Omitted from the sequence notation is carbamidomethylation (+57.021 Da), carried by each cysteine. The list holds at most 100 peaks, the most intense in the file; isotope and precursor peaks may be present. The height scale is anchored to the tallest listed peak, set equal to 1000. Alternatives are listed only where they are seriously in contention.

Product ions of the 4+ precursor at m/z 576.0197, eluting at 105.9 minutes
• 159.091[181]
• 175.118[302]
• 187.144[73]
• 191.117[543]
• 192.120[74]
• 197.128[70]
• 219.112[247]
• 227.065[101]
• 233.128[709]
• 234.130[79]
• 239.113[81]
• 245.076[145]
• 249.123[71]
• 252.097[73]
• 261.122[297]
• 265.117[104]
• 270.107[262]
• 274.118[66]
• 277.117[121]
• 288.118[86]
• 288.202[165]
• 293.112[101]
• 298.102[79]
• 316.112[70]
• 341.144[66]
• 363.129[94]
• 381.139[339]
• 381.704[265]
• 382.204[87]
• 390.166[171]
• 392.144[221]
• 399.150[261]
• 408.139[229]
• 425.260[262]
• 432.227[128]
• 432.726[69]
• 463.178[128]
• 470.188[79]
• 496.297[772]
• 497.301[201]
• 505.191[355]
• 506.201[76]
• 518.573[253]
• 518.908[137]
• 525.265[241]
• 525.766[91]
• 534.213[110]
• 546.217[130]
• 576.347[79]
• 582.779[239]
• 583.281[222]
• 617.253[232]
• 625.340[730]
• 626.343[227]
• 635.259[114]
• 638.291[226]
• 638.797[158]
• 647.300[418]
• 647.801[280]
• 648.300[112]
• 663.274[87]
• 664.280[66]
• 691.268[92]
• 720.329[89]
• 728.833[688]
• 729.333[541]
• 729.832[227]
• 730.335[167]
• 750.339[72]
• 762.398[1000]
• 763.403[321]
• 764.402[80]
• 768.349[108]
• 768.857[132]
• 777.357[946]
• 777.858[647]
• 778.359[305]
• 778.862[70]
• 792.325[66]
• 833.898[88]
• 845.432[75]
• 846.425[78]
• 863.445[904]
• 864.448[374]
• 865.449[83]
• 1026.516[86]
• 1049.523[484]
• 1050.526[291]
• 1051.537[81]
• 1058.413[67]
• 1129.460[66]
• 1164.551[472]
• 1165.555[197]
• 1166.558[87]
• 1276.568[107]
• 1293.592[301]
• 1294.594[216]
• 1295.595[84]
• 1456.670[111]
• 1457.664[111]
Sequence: AFEDATLPYEDWTHEAHLR
Confidence: very strong
Modifications: none | Molecular formula: C104H145N27O33 | Monoisotopic mass: 2300.0498 Da | Precursor error: -0.1 ppm | Species: Mytilus edulis | Measured neutral mass: 2300.050 Da
Fragment ions: 159.091 is Imm-W; 175.118 is y1; 191.117 is a2; 192.120 is a2 13C; 219.112 is b2; 227.065 is internal ED-18; 233.128 is internal PY-28; 234.130 is internal PY-28 13C; 239.113 is internal TH; 245.076 is internal ED; 249.123 is internal FE-28; 261.122 is internal PY; 265.117 is internal YE-28; 270.107 is internal DAT-18; 277.117 is internal FE; 288.118 is internal DAT; 288.202 is y2; 293.112 is internal YE; 298.102 is internal EDA-18; 316.112 is internal EDA; 381.704 is y6^2; 382.204 is y6^2 13C; 390.166 is internal PYE; 392.144 is internal FED; 408.139 is internal YED; 425.260 is y3; 432.227 is y7^2; 432.726 is y7^2 13C; 463.178 is b4; 496.297 is y4; 497.301 is y4 13C; 505.191 is internal PYED; 518.573 is y12^3; 518.908 is y12^3 13C; 525.265 is y8^2; 525.766 is y8^2 13C; 534.213 is b5; 582.779 is y9^2; 583.281 is y9^2 13C; 617.253 is b6-18; 625.340 is y5; 626.343 is y5 13C; 635.259 is b6; 638.291 is y10-18^2; 638.797 is y10-18^2 13C; 647.300 is y10^2; 647.801 is y10^2 13C; 648.300 is y10^2 13C2; 691.268 is internal PYEDW; 728.833 is y11^2; 729.333 is y11^2 13C; 729.832 is y11^2 13C2; 730.335 is y11^2 13C3; 762.398 is y6; 763.403 is y6 13C; 764.402 is y6 13C2; 768.349 is y12-18^2; 768.857 is y12-18^2 13C; 777.357 is y12^2; 777.858 is y12^2 13C; 778.359 is y12^2 13C2; 778.862 is y12^2 13C3; 833.898 is y13^2; 845.432 is y7-18; 846.425 is y7-17; 863.445 is y7; 864.448 is y7 13C; 865.449 is y7 13C2; 1049.523 is y8; 1050.526 is y8 13C; 1051.537 is y8 13C2; 1164.551 is y9; 1165.555 is y9 13C; 1166.558 is y9 13C2; 1276.568 is y10-17; 1293.592 is y10; 1294.594 is y10 13C; 1295.595 is y10 13C2

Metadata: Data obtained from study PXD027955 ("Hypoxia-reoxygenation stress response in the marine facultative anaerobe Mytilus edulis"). This sample is of Mytilus edulis origin. Recorded for this sample: material: digestive gland mitochondria; extract: phosphoprotein enrichment; treatment: hypoxia-reoxygenation (10 min anoxia, 15 min reoxygenation). The peptides come from proteins digested with trypsin. The data come from Q Exactive.